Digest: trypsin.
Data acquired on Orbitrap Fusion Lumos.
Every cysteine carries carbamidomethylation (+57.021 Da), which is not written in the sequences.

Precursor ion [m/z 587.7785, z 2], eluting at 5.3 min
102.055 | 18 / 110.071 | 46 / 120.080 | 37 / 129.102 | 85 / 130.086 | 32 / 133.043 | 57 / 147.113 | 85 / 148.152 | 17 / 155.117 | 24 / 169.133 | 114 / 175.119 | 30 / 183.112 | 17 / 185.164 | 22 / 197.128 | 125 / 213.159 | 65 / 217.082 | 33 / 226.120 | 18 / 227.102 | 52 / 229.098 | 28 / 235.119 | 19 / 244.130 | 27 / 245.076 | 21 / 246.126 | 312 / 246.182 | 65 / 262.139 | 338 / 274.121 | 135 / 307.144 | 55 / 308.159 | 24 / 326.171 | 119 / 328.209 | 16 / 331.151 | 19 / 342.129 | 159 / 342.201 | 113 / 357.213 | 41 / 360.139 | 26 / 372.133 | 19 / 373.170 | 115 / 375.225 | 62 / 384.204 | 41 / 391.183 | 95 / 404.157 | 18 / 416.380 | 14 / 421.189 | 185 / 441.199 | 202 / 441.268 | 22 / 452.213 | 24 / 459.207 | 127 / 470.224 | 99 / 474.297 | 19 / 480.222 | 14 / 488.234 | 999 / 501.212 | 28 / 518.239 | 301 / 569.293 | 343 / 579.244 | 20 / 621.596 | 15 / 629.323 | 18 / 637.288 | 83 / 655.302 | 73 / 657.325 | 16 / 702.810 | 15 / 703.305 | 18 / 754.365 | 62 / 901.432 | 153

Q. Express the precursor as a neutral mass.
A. It is 1173.542 Da, since (m/z − 1.00728) × 2 gives that value.

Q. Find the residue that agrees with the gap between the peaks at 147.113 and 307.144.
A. That is a gap of 160.031, so it matches cysteine (C) with carbamidomethylation (residue mass 160.031).

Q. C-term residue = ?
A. K (lysine).

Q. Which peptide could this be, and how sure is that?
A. CLFVHPNCK
Estimated confidence: 99%

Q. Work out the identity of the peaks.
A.
110.071 imm H
120.080 imm F
129.102 y1-H2O+
130.086 y1-NH3+
133.043 a1+
147.113 y1+
246.126 a2+
274.121 b2+
307.144 y2+
372.133 internal-PNC
384.204 internal-FVH
404.157 y3-NH3+
421.189 b3+
501.212 y4-NH3+
518.239 y4+
629.323 a5+
655.302 y5+
657.325 b5+
754.365 b6+
901.432 y7+

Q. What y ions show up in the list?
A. y1, y2, y4, y5 and y7.

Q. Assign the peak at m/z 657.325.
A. m/z 657.325, ion b5+, the first 5 residues (CLFVH), charge 1+.